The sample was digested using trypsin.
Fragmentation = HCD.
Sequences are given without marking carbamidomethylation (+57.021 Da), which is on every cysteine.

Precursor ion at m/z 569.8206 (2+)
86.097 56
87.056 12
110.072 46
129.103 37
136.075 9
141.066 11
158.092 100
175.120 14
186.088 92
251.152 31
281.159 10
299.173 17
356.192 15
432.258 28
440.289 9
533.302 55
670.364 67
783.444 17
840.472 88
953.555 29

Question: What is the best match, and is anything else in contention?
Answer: NALGLHTAVSR (prob. 0.99)

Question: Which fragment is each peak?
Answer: 158.09 [a2] | 186.09 [b2] | 840.47 [y8] | 670.36 [y6] | 86.10 [immonium L/I] | 533.30 [y5] | 110.07 [immonium H] | 251.15 [LH internal] | 953.56 [y9] | 432.26 [y4] | 299.17 [b3] | 783.44 [y7] | 356.19 [b4] | 175.12 [y1] | 87.06 [a1] | 281.16 [b3-H2O]

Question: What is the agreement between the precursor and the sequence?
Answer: The m/z calculates to 569.8200, so the error is +1.0 ppm.

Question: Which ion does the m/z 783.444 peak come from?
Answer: Identity of m/z 783.444: y7 - the last 7 residues (LHTAVSR), charge 1+.